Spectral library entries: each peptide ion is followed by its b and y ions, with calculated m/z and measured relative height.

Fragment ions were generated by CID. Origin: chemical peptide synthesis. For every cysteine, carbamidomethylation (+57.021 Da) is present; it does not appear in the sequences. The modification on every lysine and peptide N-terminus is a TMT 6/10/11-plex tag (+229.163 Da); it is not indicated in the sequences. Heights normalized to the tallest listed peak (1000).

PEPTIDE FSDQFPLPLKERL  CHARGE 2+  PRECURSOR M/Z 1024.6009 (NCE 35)
(377.239, 104) b1+
(417.246, 21) y3+
(464.271, 94) b2+
(492.824, 31) y6++
(549.366, 21) y7++
(579.298, 1000) b3+
(597.892, 104) y8++
(671.426, 42) y9++
(707.356, 396) b4+
(735.456, 365) y10++
(774.503, 115) y4+
(792.969, 94) y11++
(816.482, 73) b10++
(836.485, 229) y12++
(854.425, 500) b5+
(881.003, 125) b11++
(887.588, 125) y5+
(951.477, 146) b6+
(959.054, 917) b12++
(984.640, 646) y6+
(1064.561, 250) b7+
(1097.724, 62) y7+
(1161.614, 52) b8+
(1194.777, 948) y8+
(1274.698, 73) b9+
(1341.846, 250) y9+
(1469.904, 667) y10+
(1584.931, 83) y11+
(1631.956, 31) b10+
(1671.963, 135) y12+
(1760.999, 62) b11+

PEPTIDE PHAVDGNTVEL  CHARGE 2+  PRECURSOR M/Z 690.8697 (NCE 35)
(261.145, 10) y2+
(460.743, 30) b7++
(461.261, 30) y4+
(464.282, 30) b2+
(511.267, 250) b8++
(535.319, 30) b3+
(560.801, 180) b9++
(575.304, 50) y5+
(625.322, 1000) b10++
(632.325, 20) y6+
(634.387, 160) b4+
(747.352, 10) y7+
(749.414, 60) b5+
(806.436, 10) b6+
(846.420, 10) y8+
(917.457, 10) y9+
(920.479, 30) b7+
(1021.526, 30) b8+
(1120.595, 70) b9+

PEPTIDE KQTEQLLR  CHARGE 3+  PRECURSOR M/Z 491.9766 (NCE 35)
(175.119, 161) y1+
(288.203, 25) y2+
(294.218, 111) b1++
(358.247, 86) b2++
(401.287, 37) y3+
(408.771, 74) b3++
(444.251, 12) y7++
(473.292, 346) b4++
(529.346, 185) y4+
(537.321, 729) b5++
(587.428, 25) b1+
(593.863, 827) b6++
(650.405, 827) b7++
(658.388, 1000) y5+
(759.436, 62) y6+
(887.495, 62) y7+

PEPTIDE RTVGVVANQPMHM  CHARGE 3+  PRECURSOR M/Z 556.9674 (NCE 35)
(287.117, 120) y2+
(371.742, 30) b5++
(386.271, 10) b1+
(418.158, 40) y3+
(421.276, 70) b6++
(456.795, 40) b7++
(464.212, 10) y8++
(487.319, 20) b2+
(513.747, 350) y9++
(513.817, 110) b8++
(515.211, 130) y4+
(542.257, 70) y10++
(577.846, 610) b9++
(626.372, 180) b10++
(642.315, 10) y12++
(643.269, 10) y5+
(691.892, 1000) b11++
(742.477, 20) b5+
(757.312, 60) y6+
(760.422, 40) b12++
(828.349, 30) y7+
(1026.486, 10) y9+

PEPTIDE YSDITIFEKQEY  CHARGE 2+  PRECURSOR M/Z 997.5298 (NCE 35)
(393.234, 110) b1+
(480.266, 70) b2+
(595.292, 1000) b3+
(708.377, 210) b4+
(778.442, 250) b9++
(796.440, 350) y4+
(809.424, 250) b5+
(842.472, 450) b10++
(906.993, 810) b11++
(922.508, 250) b6+
(925.483, 190) y5+
(1069.577, 140) b7+
(1072.551, 520) y6+
(1185.635, 190) y7+
(1198.619, 240) b8+
(1286.683, 400) y8+
(1399.767, 700) y9+
(1514.794, 80) y10+
(1555.877, 20) b9+
(1601.826, 190) y11+

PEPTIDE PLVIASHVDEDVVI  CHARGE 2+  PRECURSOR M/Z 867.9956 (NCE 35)
(440.307, 10) b2+
(474.297, 20) b7++
(523.832, 40) b8++
(539.375, 20) b3+
(581.345, 70) b9++
(645.866, 60) b10++
(652.460, 30) b4+
(689.335, 10) y6+
(703.380, 710) b11++
(704.888, 20) y13++
(723.497, 30) b5+
(752.914, 1000) b12++
(788.404, 80) y7+
(802.448, 680) b13++
(810.529, 40) b6+
(947.588, 10) b7+
(1046.656, 30) b8+
(1161.683, 10) b9+

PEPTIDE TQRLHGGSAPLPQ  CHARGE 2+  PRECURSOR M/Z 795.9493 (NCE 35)
(244.129, 150) y2+
(331.218, 10) b1+
(357.213, 10) y3+
(432.222, 10) y9++
(454.266, 60) y4+
(490.285, 10) b7++
(525.303, 30) y5+
(533.801, 50) b8++
(569.320, 210) b9++
(615.378, 40) b3+
(617.846, 250) b10++
(674.388, 1000) b11++
(722.915, 90) b12++
(726.378, 20) y8+
(728.462, 60) b4+
(863.437, 70) y9+
(865.521, 160) b5+
(922.542, 30) b6+
(976.521, 10) y10+
(979.563, 30) b7+
(1066.595, 30) b8+
(1132.622, 20) y11+
(1137.633, 280) b9+
(1234.685, 10) b10+
(1260.681, 10) y12+
(1347.769, 310) b11+

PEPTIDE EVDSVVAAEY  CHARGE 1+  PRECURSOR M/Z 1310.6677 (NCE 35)
(458.281, 50) b2+
(573.308, 430) b3+
(660.340, 230) b4+
(759.409, 500) b5+
(858.477, 730) b6+
(929.514, 790) b7+
(1000.551, 740) b8+
(1129.594, 1000) b9+